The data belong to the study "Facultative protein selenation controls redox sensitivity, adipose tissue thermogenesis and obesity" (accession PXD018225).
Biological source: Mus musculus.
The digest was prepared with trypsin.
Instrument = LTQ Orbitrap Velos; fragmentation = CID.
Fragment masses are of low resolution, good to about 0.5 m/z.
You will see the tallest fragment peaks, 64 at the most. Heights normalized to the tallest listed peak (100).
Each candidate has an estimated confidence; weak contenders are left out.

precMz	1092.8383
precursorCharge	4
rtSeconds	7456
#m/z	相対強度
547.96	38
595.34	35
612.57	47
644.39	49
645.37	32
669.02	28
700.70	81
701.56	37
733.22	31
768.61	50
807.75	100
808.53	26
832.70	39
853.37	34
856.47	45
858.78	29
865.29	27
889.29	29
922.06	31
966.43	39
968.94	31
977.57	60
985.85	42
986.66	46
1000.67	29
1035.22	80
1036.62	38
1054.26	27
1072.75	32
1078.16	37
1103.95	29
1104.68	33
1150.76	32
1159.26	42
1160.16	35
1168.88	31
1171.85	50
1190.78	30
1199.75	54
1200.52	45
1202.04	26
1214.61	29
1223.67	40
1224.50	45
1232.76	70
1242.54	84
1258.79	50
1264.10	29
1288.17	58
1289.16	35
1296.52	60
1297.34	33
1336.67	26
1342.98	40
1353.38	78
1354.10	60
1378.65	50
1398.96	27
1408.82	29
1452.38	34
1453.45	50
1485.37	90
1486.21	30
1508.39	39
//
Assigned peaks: [(644.39, "y6"), (856.47, "y8 +PD"), (865.29, "y14²⁺"), (1035.22, "y17²⁺ +VQI"), (1103.95, "y18²⁺ +H"), (1296.52, "y21²⁺ +QEQ"), (1452.38, "y24²⁺ +AQI"), (1342.98, "y33³⁺"), (595.34, "b3 +[TMT6plex]-LHD"), (853.37, "b5 +EE"), (966.43, "b6 +I"), (547.96, "b7²⁺ +Q"), (1223.67, "b8 +E"), (612.57, "b8²⁺"), (1336.67, "b9 +L"), (669.02, "b9²⁺"), (889.29, "b13²⁺"), (1150.76, "b17²⁺"), (1264.10, "b19²⁺ +VQ"), (1378.65, "b21²⁺ +ID"), (1485.37, "b23²⁺ +VD"), (1171.85, "b26³⁺ +VSK[TMT6plex]"), (1242.54, "b28³⁺ +PD"), (1398.96, "b33³⁺")]
Best match: [TMT6plex]-LHDEEIQELQ[Deamidated]AQIQEQHVQIDVDVSK[TMT6plex]PDLTAALR
Probability: 0.30
Competing matches: [TMT6plex]-LHDEEIQELQAQIQEQ[Deamidated]HVQIDVDVSK[TMT6plex]PDLTAALR, probability 0.15; [TMT6plex]-LHDEEIQELQAQ[Deamidated]IQEQHVQIDVDVSK[TMT6plex]PDLTAALR, probability 0.15; [TMT6plex]-LHDEEIQELQAQIQEQHVQ[Deamidated]IDVDVSK[TMT6plex]PDLTAALR, probability 0.10
Observed mass: 4367.324 Da